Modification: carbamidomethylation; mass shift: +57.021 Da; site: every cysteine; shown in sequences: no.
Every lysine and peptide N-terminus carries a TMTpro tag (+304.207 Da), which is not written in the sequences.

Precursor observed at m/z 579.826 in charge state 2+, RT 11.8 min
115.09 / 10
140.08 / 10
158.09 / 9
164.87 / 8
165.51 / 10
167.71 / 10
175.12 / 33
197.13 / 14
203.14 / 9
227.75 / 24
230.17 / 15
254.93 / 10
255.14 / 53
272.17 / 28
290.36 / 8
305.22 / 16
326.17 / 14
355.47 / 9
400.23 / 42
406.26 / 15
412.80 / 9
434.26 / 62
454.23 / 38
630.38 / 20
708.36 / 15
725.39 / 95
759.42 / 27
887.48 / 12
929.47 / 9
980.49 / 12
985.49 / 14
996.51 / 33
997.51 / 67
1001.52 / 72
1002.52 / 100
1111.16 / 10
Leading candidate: EPVEQPR [0.95]
Formula: C44[13C]7H84N12[15N]2O16
Calculated monoisotopic mass: 1157.6365 Da
Explained intensity: 51%
Bonds covered: 5 of 6
Source protein: Msx2-interacting protein (SPEN, Q96T58)
Position in protein: 1922-1928
Measured neutral mass: 1157.637 Da
Marked peaks:
725.39 y6
434.26 b1
255.14 y2-NH3
400.23 y3
454.23 internal PVEQ
175.12 y1
272.17 y2
759.42 b4
630.38 b3
305.22 intact tag
406.26 a1
326.17 internal PVE
197.13 internal PV
887.48 b5
158.09 y1-NH3

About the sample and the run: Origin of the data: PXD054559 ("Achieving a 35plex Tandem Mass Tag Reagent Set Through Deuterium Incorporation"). Biological source: Homo sapiens. enzyme=trypsin. These are HCD spectra.